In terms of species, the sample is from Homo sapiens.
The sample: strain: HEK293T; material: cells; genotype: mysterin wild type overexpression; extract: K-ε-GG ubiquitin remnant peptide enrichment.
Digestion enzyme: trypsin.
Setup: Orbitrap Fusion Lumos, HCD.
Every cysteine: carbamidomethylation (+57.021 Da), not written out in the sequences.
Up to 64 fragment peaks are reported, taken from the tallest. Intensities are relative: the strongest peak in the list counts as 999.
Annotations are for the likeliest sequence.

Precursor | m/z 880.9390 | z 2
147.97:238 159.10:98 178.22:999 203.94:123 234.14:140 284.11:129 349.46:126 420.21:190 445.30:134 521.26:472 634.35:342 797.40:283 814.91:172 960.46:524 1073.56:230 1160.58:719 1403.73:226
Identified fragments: y2 234.14, y4 420.21, y5 521.26, y6 634.35, y7 797.40, y8 960.46, y9 1073.56, y10 1160.58
Candidate sequences:
1. ETQK(gg)SIYYITGESK	firm, 99%
Elemental formula: C77H121N19O28
Precursor mass error: +0.3 ppm
Explained intensity: 56%
Bond coverage: 8 of 13
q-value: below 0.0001
Taxon: Homo sapiens
Precursor neutral mass: 1759.863 Da
Residues whose order the peaks leave open: E1-K4, G11-E12, S13-K14